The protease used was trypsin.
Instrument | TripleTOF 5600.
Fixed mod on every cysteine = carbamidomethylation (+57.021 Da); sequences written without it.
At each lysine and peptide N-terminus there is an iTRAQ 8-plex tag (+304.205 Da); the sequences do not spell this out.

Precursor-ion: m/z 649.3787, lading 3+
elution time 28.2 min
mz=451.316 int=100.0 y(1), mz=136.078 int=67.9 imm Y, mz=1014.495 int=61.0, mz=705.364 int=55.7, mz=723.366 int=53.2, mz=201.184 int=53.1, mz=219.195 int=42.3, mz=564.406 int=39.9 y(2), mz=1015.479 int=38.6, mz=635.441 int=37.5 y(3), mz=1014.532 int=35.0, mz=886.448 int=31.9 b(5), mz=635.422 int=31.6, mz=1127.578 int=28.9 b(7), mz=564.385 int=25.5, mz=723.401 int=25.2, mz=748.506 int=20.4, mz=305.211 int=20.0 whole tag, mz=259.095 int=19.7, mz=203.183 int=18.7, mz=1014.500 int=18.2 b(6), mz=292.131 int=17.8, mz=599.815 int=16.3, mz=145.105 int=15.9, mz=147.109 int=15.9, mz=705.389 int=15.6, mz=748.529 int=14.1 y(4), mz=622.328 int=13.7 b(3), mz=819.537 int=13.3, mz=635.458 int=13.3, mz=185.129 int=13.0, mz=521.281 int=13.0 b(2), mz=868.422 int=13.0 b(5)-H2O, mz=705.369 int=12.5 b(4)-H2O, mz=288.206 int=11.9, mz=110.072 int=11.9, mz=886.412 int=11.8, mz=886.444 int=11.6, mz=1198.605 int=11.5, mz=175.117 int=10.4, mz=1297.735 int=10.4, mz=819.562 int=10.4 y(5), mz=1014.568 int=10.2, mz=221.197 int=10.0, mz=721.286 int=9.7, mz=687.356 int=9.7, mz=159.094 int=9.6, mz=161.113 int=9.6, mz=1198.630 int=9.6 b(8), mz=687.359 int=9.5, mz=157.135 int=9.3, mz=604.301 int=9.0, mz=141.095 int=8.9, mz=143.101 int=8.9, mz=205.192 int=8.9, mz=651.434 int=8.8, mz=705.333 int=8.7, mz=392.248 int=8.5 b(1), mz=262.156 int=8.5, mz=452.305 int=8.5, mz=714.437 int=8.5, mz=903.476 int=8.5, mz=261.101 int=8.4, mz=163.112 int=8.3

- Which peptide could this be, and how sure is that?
  SETTYQIALAIK [99%]

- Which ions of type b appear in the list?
  b1, b2, b3, b5, b6, b7 and b8.

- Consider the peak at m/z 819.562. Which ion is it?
  m/z 819.562 = y(5); the last 5 residues (ALAIK), charge 1+.

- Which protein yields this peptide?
  5-methyltetrahydropteroyltriglutamate--homocysteine S-methyltransferase (Ahy_B10g106140, A0A444X9V2), residues 629 to 640; the same sequence is also encoded elsewhere (other genes: 3).